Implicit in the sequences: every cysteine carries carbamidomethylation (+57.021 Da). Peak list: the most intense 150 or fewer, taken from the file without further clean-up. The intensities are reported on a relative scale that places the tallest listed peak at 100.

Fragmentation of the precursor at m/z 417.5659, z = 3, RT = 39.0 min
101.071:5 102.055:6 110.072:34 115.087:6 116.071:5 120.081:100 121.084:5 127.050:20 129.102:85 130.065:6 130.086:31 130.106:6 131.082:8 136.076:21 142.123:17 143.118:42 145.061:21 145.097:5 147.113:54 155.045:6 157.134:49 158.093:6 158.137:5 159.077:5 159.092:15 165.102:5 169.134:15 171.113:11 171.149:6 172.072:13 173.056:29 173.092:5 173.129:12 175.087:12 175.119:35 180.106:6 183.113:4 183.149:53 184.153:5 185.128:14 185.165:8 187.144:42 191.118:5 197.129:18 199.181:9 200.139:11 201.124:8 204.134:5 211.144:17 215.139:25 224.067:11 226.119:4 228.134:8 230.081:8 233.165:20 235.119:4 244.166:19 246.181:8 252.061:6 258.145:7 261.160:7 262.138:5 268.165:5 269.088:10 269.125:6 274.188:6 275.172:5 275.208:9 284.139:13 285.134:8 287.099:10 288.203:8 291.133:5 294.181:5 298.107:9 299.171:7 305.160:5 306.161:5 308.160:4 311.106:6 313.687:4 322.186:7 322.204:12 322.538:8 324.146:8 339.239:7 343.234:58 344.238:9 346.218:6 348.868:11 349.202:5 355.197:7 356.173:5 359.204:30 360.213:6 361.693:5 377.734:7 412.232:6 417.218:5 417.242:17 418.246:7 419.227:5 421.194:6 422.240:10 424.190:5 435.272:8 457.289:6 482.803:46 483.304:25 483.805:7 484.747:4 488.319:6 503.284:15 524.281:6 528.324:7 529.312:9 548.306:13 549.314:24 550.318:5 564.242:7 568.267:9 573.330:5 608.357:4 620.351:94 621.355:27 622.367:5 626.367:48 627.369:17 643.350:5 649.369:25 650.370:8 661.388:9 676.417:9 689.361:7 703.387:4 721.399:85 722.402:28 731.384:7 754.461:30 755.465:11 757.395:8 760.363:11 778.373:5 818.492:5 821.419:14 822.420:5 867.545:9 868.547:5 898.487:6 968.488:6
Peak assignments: y1-H2O = 129.102, y3 = 343.234, y1 = 147.113, y5 = 626.367, y8++ = 482.803, y1-NH3 = 130.086, y6 = 754.461, b2 = 173.056, y8++ isotope = 483.304, a2 = 145.061, y5 isotope = 627.369, Imm-W = 159.092, y8+++ = 322.204, y6 isotope = 755.465, b3 = 287.099, b3-H2O = 269.088, y4 = 529.312, y7 = 867.545, y3 isotope = 344.238, y2 = 246.181, y8+++ isotope = 322.538, y6++ = 377.734, internal-PIK = 339.239, y8++ 2nd isotope = 483.805, internal-GNP = 269.125, b2-H2O = 155.045, y1-H2O isotope = 130.106, internal-KPW = 412.232, y7 isotope = 868.547, b7++ = 361.693, internal-PIKPW = 622.367, y5++ = 313.687
Leading candidate: DGNPIKPWPVK - 90%
Mass error: -4.8 ppm; From protein: 2'-5'-oligoadenylate synthase 3 (Oas3, Q8VI93); Species: Mus musculus; Measured neutral mass: 1249.676 Da; Residues the ladder does not order: D1-G2
Likely co-fragmented peptide: HWPFM[Oxidation]VVNDAGRPK, 4+, precursor 418.21. Ions: y2 = 244.166, b2 = 324.146, y4 = 457.289, y5 = 528.324, b4 = 568.267, y6 = 643.350, y7 = 757.395

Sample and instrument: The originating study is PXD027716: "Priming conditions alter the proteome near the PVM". Derived from Mus musculus. Conditions of this sample: strain: T. gondii ME49 expressing GFP and luciferase; material: bone marrow-derived dendritic cells; treatment: Toxoplasma gondii infection; time: 2 h post-infection. For digestion, trypsin was used. Instrument and fragmentation method: Q Exactive HF, HCD.